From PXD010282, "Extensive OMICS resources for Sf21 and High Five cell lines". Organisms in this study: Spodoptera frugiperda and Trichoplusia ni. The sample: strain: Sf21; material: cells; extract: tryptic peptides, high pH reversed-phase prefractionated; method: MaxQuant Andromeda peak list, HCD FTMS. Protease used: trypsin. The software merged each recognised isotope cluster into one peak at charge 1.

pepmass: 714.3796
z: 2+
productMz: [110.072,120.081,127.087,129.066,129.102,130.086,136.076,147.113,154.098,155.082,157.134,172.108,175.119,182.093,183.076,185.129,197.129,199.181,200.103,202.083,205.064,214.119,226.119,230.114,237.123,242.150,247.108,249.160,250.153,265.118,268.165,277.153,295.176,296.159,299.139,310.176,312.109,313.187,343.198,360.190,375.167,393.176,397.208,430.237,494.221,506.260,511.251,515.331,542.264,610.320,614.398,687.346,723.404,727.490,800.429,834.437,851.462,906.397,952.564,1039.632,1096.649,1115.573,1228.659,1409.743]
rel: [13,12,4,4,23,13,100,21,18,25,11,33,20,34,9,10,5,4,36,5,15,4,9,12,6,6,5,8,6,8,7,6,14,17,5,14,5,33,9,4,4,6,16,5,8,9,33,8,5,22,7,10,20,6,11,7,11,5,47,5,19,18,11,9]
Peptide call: QALYTQLVNSYK (prob. 99%)
Mods: none
Calculated monoisotopic mass: 1426.7456 Da
Precursor mass error: -0.7 ppm
Bond coverage: 9 of 11
Measured neutral mass: 1426.745 Da
Ion assignments: 129.102 y(1)-H2O; 130.086 y(1)-NH3; 136.076 imm(Y); 147.113 y(1); 157.134 int(AL-CO); 172.108 a(2); 182.093 b(2)-H2O; 183.076 b(2)-NH3; 185.129 int(AL); 200.103 b(2); 202.083 int(NS); 214.119 int(VN); 230.114 int(TQ); 237.123 int(YT-CO); 242.150 int(QL); 247.108 int(YT-H2O); 249.160 int(LY-CO); 265.118 int(YT); 277.153 int(LY); 295.176 b(3)-H2O; 296.159 b(3)-NH3; 310.176 y(2); 313.187 b(3); 343.198 int(TQL); 375.167 int(YTQ-H2O); 393.176 int(YTQ); 397.208 y(3); 494.221 y(4)-NH3; 506.260 int(LYTQ); 511.251 y(4); 610.320 y(5); 687.346 b(6)-H2O; 723.404 y(6); 800.429 b(7)-H2O; 834.437 y(7)-NH3; 851.462 y(7); 1115.573 y(9); 1228.659 y(10)